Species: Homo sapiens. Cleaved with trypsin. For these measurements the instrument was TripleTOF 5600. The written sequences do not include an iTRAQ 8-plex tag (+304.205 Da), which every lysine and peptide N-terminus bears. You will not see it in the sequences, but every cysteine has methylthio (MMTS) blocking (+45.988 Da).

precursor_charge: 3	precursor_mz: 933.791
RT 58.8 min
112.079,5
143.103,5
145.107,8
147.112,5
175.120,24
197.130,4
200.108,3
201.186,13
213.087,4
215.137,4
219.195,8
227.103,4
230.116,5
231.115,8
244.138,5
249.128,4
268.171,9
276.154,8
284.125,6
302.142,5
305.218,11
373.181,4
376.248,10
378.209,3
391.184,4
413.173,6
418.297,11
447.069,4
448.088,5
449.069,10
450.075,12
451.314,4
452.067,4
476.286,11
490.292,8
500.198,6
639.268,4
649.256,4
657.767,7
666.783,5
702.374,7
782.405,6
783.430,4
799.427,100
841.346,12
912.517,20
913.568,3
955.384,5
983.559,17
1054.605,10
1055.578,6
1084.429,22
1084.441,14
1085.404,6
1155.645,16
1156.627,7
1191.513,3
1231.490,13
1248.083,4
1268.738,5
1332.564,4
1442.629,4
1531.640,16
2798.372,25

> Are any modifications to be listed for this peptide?
No.

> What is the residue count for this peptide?
Residues: 23.

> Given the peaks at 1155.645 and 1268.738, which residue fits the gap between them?
Measured gap 113.093 versus residue mass 113.084: a match to leucine or isoleucine (L/I).

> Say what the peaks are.
y1 +R: 175.12
y4 +SLT: 476.29
y6 +PE: 702.37
y7 +P: 799.43
y8 +I: 912.52
y9 +A: 983.56
y10 +A: 1054.61
y11 +T: 1155.65
y12 +L: 1268.74
b1 +A: 376.25
b2 +N: 490.29
b5 +CSD: 841.35
b6 +N: 955.38
b7 +E: 1084.43
b8 +F: 1231.49
b9 +T: 1332.56
b11 +QA: 1531.64
y7-NH3: 782.41
int(LT-H2O): 197.13
int(LT): 215.14
int(PE): 227.10
int(TQ): 230.12

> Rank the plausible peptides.
  ANCSDNEFTQALTAAIPPESLTR, probability 99%

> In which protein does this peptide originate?
MICOS complex subunit MIC60 (IMMT, Q16891), residues 601 to 623.

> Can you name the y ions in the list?
y1, y4, y6, y7, y8, y9, y10, y11 and y12.

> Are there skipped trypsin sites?
The peptide contains none.